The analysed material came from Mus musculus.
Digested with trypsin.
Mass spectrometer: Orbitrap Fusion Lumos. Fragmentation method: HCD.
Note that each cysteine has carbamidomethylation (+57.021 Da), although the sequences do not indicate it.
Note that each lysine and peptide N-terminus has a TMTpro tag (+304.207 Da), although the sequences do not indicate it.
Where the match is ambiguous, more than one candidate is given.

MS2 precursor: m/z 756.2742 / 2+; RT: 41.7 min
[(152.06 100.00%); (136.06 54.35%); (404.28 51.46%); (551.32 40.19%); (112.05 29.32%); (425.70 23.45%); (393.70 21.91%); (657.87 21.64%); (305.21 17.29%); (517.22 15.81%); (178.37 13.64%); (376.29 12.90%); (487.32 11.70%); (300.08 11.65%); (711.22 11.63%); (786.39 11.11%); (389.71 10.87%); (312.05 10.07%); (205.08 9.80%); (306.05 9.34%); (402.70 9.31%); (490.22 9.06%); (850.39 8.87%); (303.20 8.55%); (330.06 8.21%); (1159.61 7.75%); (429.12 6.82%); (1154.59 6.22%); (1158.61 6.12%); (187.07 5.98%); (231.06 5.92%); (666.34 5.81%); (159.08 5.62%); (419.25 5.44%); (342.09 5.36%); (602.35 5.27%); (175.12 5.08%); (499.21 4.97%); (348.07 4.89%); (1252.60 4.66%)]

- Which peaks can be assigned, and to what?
  404.28 [b1], 551.32 [b2], 305.21 [intact tag], 376.29 [a1], 487.32 [b2-CH4SO], 205.08 [y2], 850.39 [b5-H3PO4], 187.07 [y2-H2O], 666.34 [b3], 602.35 [b3-CH4SO]

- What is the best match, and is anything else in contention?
  VM[Oxidation]DS[Phospho]DEDDAD
Posterior probability: 0.99
Other possibilities: none

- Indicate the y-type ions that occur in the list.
  y2.

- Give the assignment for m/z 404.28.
  Assignment for m/z 404.28: b1, i.e. the first residue (V), charge 1+.